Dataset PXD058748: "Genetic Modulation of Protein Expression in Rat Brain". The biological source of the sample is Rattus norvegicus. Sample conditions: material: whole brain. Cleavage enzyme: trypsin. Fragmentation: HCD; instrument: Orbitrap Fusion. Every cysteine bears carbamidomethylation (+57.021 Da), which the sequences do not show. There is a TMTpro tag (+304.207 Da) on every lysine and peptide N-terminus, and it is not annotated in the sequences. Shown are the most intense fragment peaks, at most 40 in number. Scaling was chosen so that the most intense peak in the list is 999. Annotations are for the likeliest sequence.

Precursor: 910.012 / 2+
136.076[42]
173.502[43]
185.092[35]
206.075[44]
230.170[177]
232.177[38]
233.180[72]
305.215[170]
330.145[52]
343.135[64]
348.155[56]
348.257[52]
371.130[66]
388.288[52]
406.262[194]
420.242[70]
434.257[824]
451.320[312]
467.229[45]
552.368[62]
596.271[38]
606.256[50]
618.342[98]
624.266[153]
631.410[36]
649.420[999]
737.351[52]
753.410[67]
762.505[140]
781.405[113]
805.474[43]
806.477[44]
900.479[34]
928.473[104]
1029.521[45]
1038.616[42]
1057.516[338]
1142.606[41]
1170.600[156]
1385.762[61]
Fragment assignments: 136.076 imm Y, 185.092 PS internal, 305.215 cleaved tag, 330.145 PSY-H2O internal, 348.155 PSY internal, 406.262 a1, 434.257 b1, 451.320 y1, 552.368 y2, 618.342 b3, 624.266 PSYFE internal, 631.410 y3-H2O, 649.420 y3, 737.351 PSYFEI internal, 753.410 a4, 762.505 y4, 781.405 b4, 900.479 a5, 928.473 b5, 1029.521 a6, 1038.616 y6, 1057.516 b6, 1142.606 a7, 1170.600 b7, 1385.762 y9
Candidate peptides:
1. EPSYFEIPTK: 99%
Mods: only the fixed ones; Chemical formula: C73[13C]14H133N13[15N]4O24; Calculated mass: 1818.0060 Da; Cleavages seen: 8 of 9; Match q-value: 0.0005; Observed mass: 1818.009 Da; Residues the ladder does not order: P2-S3